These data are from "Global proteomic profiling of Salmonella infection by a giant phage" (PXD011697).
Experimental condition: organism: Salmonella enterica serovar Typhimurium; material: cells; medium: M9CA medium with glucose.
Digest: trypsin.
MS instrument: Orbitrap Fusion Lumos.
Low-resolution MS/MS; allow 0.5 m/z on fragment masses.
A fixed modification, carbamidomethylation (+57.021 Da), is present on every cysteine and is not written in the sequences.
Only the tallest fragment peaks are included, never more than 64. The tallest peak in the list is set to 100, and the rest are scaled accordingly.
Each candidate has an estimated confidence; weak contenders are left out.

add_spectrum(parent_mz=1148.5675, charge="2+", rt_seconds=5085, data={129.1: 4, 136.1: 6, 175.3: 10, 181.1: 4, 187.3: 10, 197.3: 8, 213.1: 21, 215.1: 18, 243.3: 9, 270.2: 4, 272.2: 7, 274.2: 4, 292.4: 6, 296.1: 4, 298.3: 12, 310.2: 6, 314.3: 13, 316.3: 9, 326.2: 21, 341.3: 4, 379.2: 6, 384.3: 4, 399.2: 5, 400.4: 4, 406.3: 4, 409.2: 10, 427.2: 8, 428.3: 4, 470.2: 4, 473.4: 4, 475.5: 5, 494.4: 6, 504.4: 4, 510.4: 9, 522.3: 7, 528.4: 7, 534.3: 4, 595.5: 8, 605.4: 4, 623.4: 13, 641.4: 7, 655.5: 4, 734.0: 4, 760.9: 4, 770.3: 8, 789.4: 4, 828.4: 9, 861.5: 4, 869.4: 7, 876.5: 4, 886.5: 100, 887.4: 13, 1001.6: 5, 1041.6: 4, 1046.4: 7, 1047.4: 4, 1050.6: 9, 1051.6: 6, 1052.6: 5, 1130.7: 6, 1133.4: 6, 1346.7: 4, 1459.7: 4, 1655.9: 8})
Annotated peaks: y1 (175.3); y2 (274.2); y6 (789.4); y7 (886.5); y8 (1001.6); y9 (1130.7); y11 (1346.7); y12 (1459.7); y14 (1655.9); y14 2+ (828.4); y18 2+ (1041.6); b2 (215.1); b3 (316.3); b5 (528.4); b6 (641.4); y7-NH3 (869.4); b2-H2O (197.3); b3-H2O (298.3); b5-H2O (510.4); b6-H2O (623.4); a2 (187.3); y7 isotope (887.4)
Best candidate: TLTPDIPVLSEEDPPAW[Dioxidation]EVR - 0.85; else another sequence or form - 0.15
Modified residues: dioxidation on W17
Share of listed intensity explained: 51%
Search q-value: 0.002